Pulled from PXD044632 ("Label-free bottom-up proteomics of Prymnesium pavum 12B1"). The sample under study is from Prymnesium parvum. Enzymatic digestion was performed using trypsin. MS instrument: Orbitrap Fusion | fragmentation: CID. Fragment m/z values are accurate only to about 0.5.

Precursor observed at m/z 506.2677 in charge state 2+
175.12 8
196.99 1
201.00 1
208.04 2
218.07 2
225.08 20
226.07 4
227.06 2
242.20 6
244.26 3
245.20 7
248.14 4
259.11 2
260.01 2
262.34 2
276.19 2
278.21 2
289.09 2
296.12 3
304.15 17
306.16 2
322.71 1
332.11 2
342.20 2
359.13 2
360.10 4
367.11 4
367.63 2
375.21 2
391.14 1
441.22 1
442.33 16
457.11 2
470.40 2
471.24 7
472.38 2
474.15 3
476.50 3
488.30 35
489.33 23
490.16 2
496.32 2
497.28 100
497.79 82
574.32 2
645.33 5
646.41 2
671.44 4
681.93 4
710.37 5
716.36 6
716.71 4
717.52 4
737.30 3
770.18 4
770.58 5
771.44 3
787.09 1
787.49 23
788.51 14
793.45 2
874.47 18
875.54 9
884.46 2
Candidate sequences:
1. HSAAGNVVTR | 0.98
Modified residues: none
Theoretical neutral mass: 1010.5257 Da
Precursor mass error: -4.8 ppm
Bond coverage: 8 of 9
Protein match: CDP-diacylglycerol--inositol 3-phosphatidyltransferase (AB1Y20_011481, A0AB34IJX2)
Location: 126-135
Organism: Prymnesium parvum
Explained peaks:
175.12: y(1)
276.19: y(2)
375.21: y(3)
474.15: y(4)
645.33: y(6)
716.36: y(7)
787.49: y(8)
874.47: y(9)
225.08: b(2)
296.12: b(3)
367.11: b(4)
278.21: b(3)-H2O
497.28: parent-H2O++
646.41: y(6) 13C
788.51: y(8) 13C
875.54: y(9) 13C